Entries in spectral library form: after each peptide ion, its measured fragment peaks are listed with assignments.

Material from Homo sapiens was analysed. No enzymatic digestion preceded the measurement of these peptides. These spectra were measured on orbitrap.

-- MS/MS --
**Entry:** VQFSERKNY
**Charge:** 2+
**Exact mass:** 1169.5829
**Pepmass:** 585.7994
  943.46|1000 "y7"
  1169.58|491
  129.10|429
  84.08|381 "K-17 immonium"
  1053.50|275 "y8-18"
  228.14|270 "b2"
  796.40|254 "y6"
  1054.49|203 "y8-17"
  1152.55|173
  117.10|172
  138.06|160
  1135.55|153
  204.09|152
  1071.52|151 "y8"
  126.06|149
  233.15|132
  211.11|128 "b2-17"
  1020.47|106
  136.08|106 "Y immonium"
  86.10|96
  891.43|83
  1038.47|82
  1041.47|66
  240.14|62
  989.51|61 "b8"
  912.43|60
  937.42|58
  1056.48|56
  680.29|55
  168.07|53
  502.23|51
  186.08|51
  1010.48|51
  926.45|45 "y7-17"
  132.10|44
  504.26|43
  84.04|42 "E-18 immonium"
  780.39|41
  576.28|40
  925.47|39 "y7-18"
  972.49|37 "b8-17"
  144.07|35
  101.11|35 "K immonium"
  790.37|33
  194.08|33
  213.12|32
  875.47|30 "b7"
  645.32|29
  110.07|29
  293.11|28
  200.14|24 "a2"
  215.14|23
  511.24|22
  1133.55|22
  187.14|21
  518.75|19
  763.38|18
  927.44|18
  534.25|18
  484.23|18
  709.36|17 "y5"
  993.47|17
  217.12|17
  909.43|17
  373.17|17
  809.33|17
  580.32|16 "y4"
  403.16|16
  529.25|16
  517.22|15
  551.25|15
  662.27|14
  783.44|14
  563.29|14 "y4-17"
  183.11|14
  1023.46|14
  258.15|13
  808.38|13
  648.31|13
  698.35|13
  653.35|13
  791.33|12
  102.06|12 "E immonium"
  279.10|12 "y2-17"
  101.07|12 "Q immonium"
  553.78|12
  222.12|12
  445.73|12
  120.08|12 "F immonium"
  577.80|11
  811.45|11
  375.21|11 "b3"
  469.22|11
  265.12|11
  195.11|11
  495.76|10
  296.12|10 "y2"
  437.21|10
  226.12|10
Certainty: 0.99

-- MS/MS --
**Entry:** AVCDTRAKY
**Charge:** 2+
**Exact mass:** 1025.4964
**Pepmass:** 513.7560
  856.40|1000 "y7"
  143.12|899 "a2"
  638.36|422 "y5"
  72.08|327 "V immonium"
  171.11|305 "b2"
  1026.52|226
  675.33|205
  129.10|193
  753.39|117 "y6"
  84.08|116 "K-17 immonium"
  86.10|92
  457.29|92 "TRAK internal"
  478.24|78 "y8^2+"
  136.08|74 "Y immonium"
  173.09|65
  110.07|63
  201.09|61
  182.08|55 "y1"
  845.43|45 "b8"
  839.37|40 "y7-17"
  505.27|29
  118.09|28
  102.06|27
  504.75|27 "parent-18^2+"
  218.40|26
  165.05|24
  572.32|24
  476.19|23 "CDTR internal"
  203.08|22 "VC internal"
  825.45|17
  583.32|17
  955.46|16 "y8"
  74.06|16 "T immonium"
  693.33|16
  580.27|16
  838.38|16 "y7-18"
  319.68|15 "y5^2+"
  274.12|14 "b3"
  155.08|13
  798.42|13
  712.36|12
  413.23|12
  338.14|12
  84.05|12
  432.23|12
  246.18|11
  537.31|10 "y4"
  840.36|10
  101.07|10
Certainty: 0.99

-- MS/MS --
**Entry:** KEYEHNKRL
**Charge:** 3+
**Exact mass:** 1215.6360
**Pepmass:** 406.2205
  84.08|1000 "K-17 immonium"
  1199.62|709
  1088.55|602 "y8"
  1070.54|568 "y8-18"
  1086.54|296
  129.10|290
  667.40|252 "y5"
  959.51|248 "y7"
  110.07|214 "H immonium"
  530.34|213 "y4"
  957.45|205
  1182.59|167
  975.47|144
  513.25|127
  136.08|96 "Y immonium"
  416.30|89 "y3"
  265.12|84
  481.25|79
  778.43|77 "y6-18"
  1053.52|75
  379.52|74
  796.44|61 "y6"
  368.52|54
  533.22|51 "b4-17"
  213.12|49
  715.37|46
  277.66|46
  1068.52|41 "b8-17"
  226.16|41
  823.50|37
  102.06|37 "E immonium"
  141.10|35
  335.65|34 "b5-17^2+"
  241.12|33 "b2-17"
  154.09|33
  423.71|32
  146.06|32
  518.24|31
  293.11|31
  321.65|27
  122.08|26
  417.26|24
  247.11|23
  549.77|22
  394.54|19
  288.20|19 "y2"
  217.44|19
  513.32|18 "y4-17"
  470.72|18
  526.77|18
  398.73|17 "y6^2+"
  325.69|17 "y5-17^2+"
  500.30|17
  303.21|17
  471.75|17 "y7-17^2+"
  470.23|15
  104.07|15
  333.87|15
  550.24|15
  265.67|14 "y4^2+"
  240.13|14 "b2-18"
  183.11|13
  175.12|13
  197.13|13
  797.43|13
  275.10|12
  399.90|12
  169.10|12
  223.06|12
  401.20|12
  333.18|12
  344.16|12 "b5^2+"
  351.17|11
  431.72|11
  172.10|11
  554.32|11
  530.42|10
  130.09|10
  112.08|10
Certainty: 0.99